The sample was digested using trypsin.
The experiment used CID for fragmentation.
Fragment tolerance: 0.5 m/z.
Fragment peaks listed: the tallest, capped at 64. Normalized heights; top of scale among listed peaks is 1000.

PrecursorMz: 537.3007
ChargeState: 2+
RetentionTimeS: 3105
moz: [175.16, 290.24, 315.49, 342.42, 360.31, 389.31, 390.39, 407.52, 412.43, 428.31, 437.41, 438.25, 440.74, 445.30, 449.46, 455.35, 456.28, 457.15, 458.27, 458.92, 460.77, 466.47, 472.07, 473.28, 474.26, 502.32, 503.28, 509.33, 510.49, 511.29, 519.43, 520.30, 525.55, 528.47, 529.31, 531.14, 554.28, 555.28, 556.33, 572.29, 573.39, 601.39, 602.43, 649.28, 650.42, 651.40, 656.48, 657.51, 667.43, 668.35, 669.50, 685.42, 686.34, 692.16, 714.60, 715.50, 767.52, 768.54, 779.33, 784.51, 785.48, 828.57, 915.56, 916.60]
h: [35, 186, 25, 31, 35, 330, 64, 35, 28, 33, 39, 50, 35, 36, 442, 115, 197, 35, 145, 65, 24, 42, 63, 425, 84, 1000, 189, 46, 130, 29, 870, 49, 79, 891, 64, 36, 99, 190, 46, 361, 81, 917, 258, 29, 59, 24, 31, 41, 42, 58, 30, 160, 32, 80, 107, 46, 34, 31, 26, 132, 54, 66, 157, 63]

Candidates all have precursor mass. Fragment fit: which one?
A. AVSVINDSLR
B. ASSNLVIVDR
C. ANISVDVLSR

B fits best. Matches among the b and y ions: 1 for A, 14 for B and 2 for C.

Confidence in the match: 99%
Peak labels: y4 502.32 | y5 601.39 | precursor-H2O^2 528.47 | y8-H2O^2 449.46 | b5 473.28 | b6 572.29 | y3 389.31 | y5 isotope 602.43 | b5-NH3 456.28 | b6-NH3 555.28 | y4 isotope 503.28 | y2 290.24 | b7 685.42 | y8 915.56 | y8^2 458.27 | b8 784.51 | b5-H2O 455.35 | y6 714.60 | b6-H2O 554.28 | b5 isotope 474.26 | b6 isotope 573.39 | y7 828.57 | y3 isotope 390.39 | y8 isotope 916.60 | b7-NH3 668.35 | b8 isotope 785.48 | b6-NH3 isotope 556.33 | y6 isotope 715.50 | b7-H2O 667.43 | a5 445.30 | b4 360.31 | y1 175.16 | b5-NH3 isotope 457.15 | b8-NH3 767.52 | b7 isotope 686.34 | b7-NH3 isotope 669.50